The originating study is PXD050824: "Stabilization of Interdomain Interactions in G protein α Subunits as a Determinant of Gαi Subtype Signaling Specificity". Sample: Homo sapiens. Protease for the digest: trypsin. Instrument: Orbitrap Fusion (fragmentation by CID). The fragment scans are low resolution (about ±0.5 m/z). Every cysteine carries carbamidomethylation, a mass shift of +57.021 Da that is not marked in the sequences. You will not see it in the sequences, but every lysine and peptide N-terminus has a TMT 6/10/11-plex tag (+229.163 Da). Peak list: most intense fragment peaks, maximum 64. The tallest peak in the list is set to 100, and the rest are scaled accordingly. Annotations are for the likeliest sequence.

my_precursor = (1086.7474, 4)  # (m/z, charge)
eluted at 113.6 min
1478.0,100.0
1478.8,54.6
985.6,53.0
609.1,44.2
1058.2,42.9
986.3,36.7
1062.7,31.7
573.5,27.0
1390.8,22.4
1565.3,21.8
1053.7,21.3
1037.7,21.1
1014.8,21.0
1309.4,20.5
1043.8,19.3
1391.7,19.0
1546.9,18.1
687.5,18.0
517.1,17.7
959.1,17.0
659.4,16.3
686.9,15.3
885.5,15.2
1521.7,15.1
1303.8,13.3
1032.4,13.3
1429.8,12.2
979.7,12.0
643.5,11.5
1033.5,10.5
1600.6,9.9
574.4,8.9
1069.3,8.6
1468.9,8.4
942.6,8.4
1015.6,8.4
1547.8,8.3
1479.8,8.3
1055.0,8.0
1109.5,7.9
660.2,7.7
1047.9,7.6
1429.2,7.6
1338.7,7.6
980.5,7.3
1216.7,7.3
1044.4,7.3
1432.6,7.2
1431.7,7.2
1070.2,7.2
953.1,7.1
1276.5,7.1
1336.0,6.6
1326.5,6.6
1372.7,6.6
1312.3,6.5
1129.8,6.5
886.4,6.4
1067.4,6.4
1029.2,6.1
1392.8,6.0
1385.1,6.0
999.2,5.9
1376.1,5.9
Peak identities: 1431.7: y12, 1478.0: y25++, 985.6: y25+++, 1014.8: y26+++ +S, 1600.6: y28++ +AS, 1067.4: y28+++, 659.4: b5, 885.5: b7 +PE, 1032.4: b8 +F, 517.1: b8++, 573.5: b9++ +L, 1216.7: b10 +A, 609.1: b10++, 1303.8: b11 +S, 1390.8: b12 +S, 1129.8: b18++, 1336.0: b22++, 1372.7: b12-H2O, 1043.8: y27+++ or y19++, 1062.7: parent-H3PO4++++, 660.2: b5 iso1, 886.4: b7 iso1, 1033.5: b8 iso1, 1391.7: b12 iso1, 1432.6: y12 iso1
Best hit: SSSPAPEFLASSPPDNKSPDEATAADQESEDDLS(ph)ASR 30% / SSSPAPEFLASSPPDNKSPDEATAADQESEDDLSAS(ph)R 25% / SSSPAPEFLASSPPDNKS(ph)PDEATAADQESEDDLSASR 15% / SSSPAPEFLASSPPDNKSPDEATAADQES(ph)EDDLSASR 10%